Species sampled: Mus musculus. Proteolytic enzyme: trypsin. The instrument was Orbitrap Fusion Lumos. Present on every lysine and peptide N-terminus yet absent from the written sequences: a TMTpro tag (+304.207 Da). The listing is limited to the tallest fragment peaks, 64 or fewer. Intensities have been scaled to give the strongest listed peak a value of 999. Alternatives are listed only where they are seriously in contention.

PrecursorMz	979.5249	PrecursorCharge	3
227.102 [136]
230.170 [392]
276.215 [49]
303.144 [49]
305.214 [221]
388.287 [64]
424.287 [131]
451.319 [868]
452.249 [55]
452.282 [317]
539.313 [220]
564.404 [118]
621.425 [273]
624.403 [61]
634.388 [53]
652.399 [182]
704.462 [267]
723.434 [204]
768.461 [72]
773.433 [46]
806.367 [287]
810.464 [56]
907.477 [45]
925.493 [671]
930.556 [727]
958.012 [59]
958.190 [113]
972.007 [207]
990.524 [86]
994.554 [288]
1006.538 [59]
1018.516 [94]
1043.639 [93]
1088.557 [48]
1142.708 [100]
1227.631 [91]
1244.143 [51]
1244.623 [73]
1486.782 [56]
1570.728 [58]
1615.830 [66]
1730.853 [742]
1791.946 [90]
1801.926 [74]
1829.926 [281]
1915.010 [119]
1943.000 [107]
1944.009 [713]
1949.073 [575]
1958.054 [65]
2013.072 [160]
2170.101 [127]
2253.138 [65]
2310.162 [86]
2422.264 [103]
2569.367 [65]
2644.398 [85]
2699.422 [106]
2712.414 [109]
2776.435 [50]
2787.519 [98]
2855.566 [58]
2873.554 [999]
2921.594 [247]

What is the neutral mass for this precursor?
Using (m/z − 1.00728) × 3, the mass is 2935.553 Da.

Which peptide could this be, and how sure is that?
FSIASDYRLEEDVLPEM(ox)GIK, 99%

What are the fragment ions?
451.32 [y1]; 1730.85 [b12]; 930.56 [y6-CH4SO]; 925.49 [b6]; 452.28 [b1]; 994.55 [y6]; 1829.93 [b13]; 621.43 [y3]; 704.46 [y4-CH4SO]; 305.21 [intact tag]; 539.31 [b2]; 972.01 [b14^2+]; 723.43 [b4]; 652.40 [b3]; 227.10 [internal PE]; 424.29 [a1]; 1915.01 [a14]; 564.40 [y2]; 958.19 [p-CH4SO^3+]; 1943.00 [b14]; 1142.71 [y8-CH4SO]; 1043.64 [y7-CH4SO]; 1227.63 [b8-NH3]; 1801.93 [a13]; 768.46 [y4]; 1615.83 [b11]; 624.40 [a3]; 1006.54 [y14^2+]; 810.46 [b5]; 1486.78 [b10]; 634.39 [b3-H2O]; 1088.56 [b7]; 907.48 [b6-H2O]

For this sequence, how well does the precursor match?
The calculated value is m/z 979.5239, and the resulting error is +1.0 ppm.

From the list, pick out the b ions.
b1, b2, b3, b4, b5, b6, b7, b10, b11, b12, b13 and b14.

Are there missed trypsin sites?
1 altogether: after R8.

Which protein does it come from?
Serine (or cysteine) peptidase inhibitor, clade A, member 3K (Serpina3k, A0A0R4J0I1), residues 315 to 334.